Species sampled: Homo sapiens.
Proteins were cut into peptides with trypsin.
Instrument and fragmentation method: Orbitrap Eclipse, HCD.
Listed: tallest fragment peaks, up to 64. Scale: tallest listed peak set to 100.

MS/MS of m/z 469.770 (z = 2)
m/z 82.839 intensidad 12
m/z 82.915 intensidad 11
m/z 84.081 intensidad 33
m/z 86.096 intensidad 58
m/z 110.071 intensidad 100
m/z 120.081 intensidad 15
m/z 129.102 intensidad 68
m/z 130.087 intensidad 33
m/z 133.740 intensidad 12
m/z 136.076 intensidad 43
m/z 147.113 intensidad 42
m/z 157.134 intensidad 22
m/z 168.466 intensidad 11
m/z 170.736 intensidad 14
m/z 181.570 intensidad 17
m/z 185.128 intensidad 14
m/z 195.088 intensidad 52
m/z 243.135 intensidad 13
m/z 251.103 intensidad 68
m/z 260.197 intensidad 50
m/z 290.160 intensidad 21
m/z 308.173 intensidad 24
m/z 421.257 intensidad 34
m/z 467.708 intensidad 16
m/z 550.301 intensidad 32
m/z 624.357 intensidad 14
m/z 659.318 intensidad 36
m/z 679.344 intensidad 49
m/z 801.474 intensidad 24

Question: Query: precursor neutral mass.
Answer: The calculation (m/z − 1.00728) × 2 returns 937.525 Da.

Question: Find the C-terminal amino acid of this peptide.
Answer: The residue is lysine (K).

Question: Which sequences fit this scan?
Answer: HGLLEELK (high)

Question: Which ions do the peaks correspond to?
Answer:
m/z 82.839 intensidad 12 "?"
m/z 82.915 intensidad 11 "?"
m/z 84.081 intensidad 33 "immonium K-NH3"
m/z 86.096 intensidad 58 "immonium L/I"
m/z 110.071 intensidad 100 "immonium H"
m/z 120.081 intensidad 15 "?"
m/z 129.102 intensidad 68 "y1-H2O"
m/z 130.087 intensidad 33 "y1-NH3"
m/z 133.740 intensidad 12 "?"
m/z 136.076 intensidad 43 "?"
m/z 147.113 intensidad 42 "y1"
m/z 157.134 intensidad 22 "?"
m/z 168.466 intensidad 11 "?"
m/z 170.736 intensidad 14 "?"
m/z 181.570 intensidad 17 "?"
m/z 185.128 intensidad 14 "?"
m/z 195.088 intensidad 52 "b2"
m/z 243.135 intensidad 13 "int LE"
m/z 251.103 intensidad 68 "?"
m/z 260.197 intensidad 50 "y2"
m/z 290.160 intensidad 21 "b3-H2O"
m/z 308.173 intensidad 24 "b3"
m/z 421.257 intensidad 34 "b4"
m/z 467.708 intensidad 16 "?"
m/z 550.301 intensidad 32 "b5"
m/z 624.357 intensidad 14 "?"
m/z 659.318 intensidad 36 "?"
m/z 679.344 intensidad 49 "b6"
m/z 801.474 intensidad 24 "y7"

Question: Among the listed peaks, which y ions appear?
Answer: y1, y2 and y7.

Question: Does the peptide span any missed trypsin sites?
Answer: Missed cleavages: none.

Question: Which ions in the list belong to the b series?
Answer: b2, b3, b4, b5 and b6.